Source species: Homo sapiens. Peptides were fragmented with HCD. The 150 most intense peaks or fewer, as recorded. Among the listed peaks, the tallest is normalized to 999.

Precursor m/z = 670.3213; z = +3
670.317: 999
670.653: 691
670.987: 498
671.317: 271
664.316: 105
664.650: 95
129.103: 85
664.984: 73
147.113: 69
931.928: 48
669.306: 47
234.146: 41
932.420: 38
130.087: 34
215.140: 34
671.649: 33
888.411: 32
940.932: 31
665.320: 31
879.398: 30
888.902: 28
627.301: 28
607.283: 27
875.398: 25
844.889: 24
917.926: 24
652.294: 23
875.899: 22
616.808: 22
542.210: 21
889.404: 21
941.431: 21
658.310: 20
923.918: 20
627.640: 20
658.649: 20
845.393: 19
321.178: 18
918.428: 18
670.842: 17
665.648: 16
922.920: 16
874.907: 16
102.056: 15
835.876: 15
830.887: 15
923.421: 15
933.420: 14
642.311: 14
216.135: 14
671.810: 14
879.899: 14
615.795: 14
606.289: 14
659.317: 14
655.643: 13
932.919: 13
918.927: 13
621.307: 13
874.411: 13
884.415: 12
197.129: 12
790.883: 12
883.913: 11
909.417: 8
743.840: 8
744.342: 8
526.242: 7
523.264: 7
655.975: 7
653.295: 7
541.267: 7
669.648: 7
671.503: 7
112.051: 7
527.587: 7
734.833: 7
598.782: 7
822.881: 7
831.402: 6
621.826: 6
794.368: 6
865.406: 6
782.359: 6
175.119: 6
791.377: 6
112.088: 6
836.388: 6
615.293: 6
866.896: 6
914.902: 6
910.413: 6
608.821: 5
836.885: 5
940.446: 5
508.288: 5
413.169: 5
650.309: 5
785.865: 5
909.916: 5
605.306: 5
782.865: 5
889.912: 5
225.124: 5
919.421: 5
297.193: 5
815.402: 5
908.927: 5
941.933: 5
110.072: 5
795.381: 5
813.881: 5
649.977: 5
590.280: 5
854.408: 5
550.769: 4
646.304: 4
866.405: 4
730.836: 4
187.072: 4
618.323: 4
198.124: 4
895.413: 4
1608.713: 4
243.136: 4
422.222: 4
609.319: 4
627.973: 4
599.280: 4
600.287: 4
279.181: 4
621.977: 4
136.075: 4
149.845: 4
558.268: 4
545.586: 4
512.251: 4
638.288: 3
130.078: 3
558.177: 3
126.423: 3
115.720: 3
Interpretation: ELGETREREEQETTSSK (near certain)
Molecular formula: C79H133N25O36
Explained intensity: 80%
Backbone bonds with an ion: 11 of 16
Protein match: Nucleoprotein TPR (TPR, P12270)
Position in protein: 559-575
Order not shown by the fragments: G3-E4, T5-E7, R8-E9, Q11-E12
Interpreted peaks: 102.056: a(1); 112.088: immonium R-NH3; 129.103: y(1)-H2O; 130.087: y(1)-NH3; 147.113: y(1); 187.072: int(GE); 215.140: a(2); 216.135: y(2)-H2O; 225.124: b(2)-H2O; 234.146: y(2); 243.136: b(2); 321.178: y(3); 422.222: y(4); 523.264: y(5); 550.769: b(9)++; 606.289: b(10)-H2O++; 615.293: b(10)++; 664.316: precursor-H2O+++; 664.650: precursor-H2O+++ 13C; 664.984: precursor-H2O+++ 13C2; 665.320: precursor-H2O+++ 13C3; 670.317: precursor+++; 670.653: precursor+++ 13C; 670.987: precursor+++ 13C2; 671.317: precursor+++ 13C3; 734.833: b(12)-H2O++; 743.840: b(12)++; 744.342: b(12)++ 13C; 782.359: y(13)-NH3++; 782.865: y(13)-NH3++ 13C; 785.865: b(13)-NH3++; 790.883: y(13)++; 791.377: y(13)++ 13C; 794.368: b(13)++; 815.402: b(7); 835.876: b(14)-H2O++; 836.388: b(14)-NH3++; 836.885: b(14)-NH3++ 13C; 844.889: b(14)++; 845.393: b(14)++ 13C; 874.907: y(15)-H2O++; 875.398: y(15)-NH3++; 875.899: y(15)-NH3++ 13C; 879.398: b(15)-H2O++; 879.899: b(15)-H2O++ 13C; 883.913: y(15)++; 884.415: y(15)++ 13C; 888.411: b(15)++; 909.417: y(8); 910.413: y(8) 13C; 922.920: b(16)-H2O++; 923.421: b(16)-H2O++ 13C; 923.918: b(16)-H2O++ 13C2; 931.928: b(16)++; 940.446: y(16)++